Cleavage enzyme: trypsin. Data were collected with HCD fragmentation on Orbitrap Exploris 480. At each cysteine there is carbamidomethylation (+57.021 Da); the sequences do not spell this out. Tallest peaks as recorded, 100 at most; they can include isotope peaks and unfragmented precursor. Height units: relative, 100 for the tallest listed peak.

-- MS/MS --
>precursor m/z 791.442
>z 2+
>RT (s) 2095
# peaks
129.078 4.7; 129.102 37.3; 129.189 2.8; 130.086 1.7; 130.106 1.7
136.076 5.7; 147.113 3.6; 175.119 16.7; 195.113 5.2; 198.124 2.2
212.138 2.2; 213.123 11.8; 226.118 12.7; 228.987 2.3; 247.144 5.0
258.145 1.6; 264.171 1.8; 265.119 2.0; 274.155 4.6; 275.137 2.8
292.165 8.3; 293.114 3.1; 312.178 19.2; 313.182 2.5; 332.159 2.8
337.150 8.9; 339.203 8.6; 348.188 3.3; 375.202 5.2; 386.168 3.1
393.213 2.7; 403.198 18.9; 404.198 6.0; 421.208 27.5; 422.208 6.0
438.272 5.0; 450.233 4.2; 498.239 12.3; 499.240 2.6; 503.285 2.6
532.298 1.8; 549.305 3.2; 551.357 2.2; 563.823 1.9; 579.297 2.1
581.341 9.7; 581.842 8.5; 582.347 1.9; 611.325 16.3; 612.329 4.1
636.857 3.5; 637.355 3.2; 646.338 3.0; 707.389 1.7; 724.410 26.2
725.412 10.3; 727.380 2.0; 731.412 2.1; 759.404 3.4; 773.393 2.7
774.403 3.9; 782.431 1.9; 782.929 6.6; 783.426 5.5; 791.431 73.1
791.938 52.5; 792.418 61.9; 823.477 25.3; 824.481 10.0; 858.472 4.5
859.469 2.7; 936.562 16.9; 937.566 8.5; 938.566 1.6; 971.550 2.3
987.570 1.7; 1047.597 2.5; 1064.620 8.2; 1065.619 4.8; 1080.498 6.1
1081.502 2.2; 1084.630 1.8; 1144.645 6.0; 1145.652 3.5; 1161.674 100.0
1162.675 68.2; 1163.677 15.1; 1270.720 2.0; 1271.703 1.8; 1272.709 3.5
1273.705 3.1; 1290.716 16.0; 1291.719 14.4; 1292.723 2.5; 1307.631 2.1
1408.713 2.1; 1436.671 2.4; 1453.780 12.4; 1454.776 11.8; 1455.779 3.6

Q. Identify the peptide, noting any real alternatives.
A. KYEPQLVILGEHR
Confidence in the match: 0.99

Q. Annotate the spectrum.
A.
136.076 → imm Y
175.119 → y1
198.124 → internal PQ-CO
226.118 → internal PQ
264.171 → a2
265.119 → internal YE-CO
274.155 → b2-H2O
275.137 → b2-NH3
292.165 → b2
293.114 → internal YE
312.178 → y2
313.182 → y2 isotope
339.203 → internal PQL
393.213 → a3
403.198 → b3-H2O
404.198 → b3-H2O isotope
421.208 → b3
422.208 → b3 isotope
438.272 → internal PQLV
498.239 → y4
499.240 → y4 isotope
551.357 → internal PQLVI
581.341 → y10 2+
581.842 → y10 2+ isotope
582.347 → y10 2+ 2nd isotope
611.325 → y5
612.329 → y5 isotope
636.857 → y11-H2O 2+
637.355 → y11-H2O 2+ isotope
707.389 → y6-NH3
724.410 → y6
725.412 → y6 isotope
731.412 → a6
759.404 → b6
782.431 → parent-H2O 2+
782.929 → parent-NH3 2+
783.426 → parent-NH3 2+ isotope
823.477 → y7
824.481 → y7 isotope
858.472 → b7
859.469 → b7 isotope
936.562 → y8
937.566 → y8 isotope
938.566 → y8 2nd isotope
971.550 → b8
1047.597 → y9-NH3
1064.620 → y9
1065.619 → y9 isotope
1084.630 → b9
1144.645 → y10-NH3
1145.652 → y10-NH3 isotope
1161.674 → y10
1162.675 → y10 isotope
1163.677 → y10 2nd isotope
1272.709 → y11-H2O
1273.705 → y11-H2O isotope
1290.716 → y11
1291.719 → y11 isotope
1292.723 → y11 2nd isotope
1453.780 → y12
1454.776 → y12 isotope
1455.779 → y12 2nd isotope

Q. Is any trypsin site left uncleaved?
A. 1, namely after K1.

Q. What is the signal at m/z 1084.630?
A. The peak at m/z 1084.630 is b9: the first 9 residues (KYEPQLVIL), charge 1+.

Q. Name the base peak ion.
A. The signal at m/z 1161.674 is annotated y10: the last 10 residues (PQLVILGEHR), charge 1+.

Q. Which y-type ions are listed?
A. y1, y2, y4, y5, y6, y7, y8, y9, y10, y11 and y12.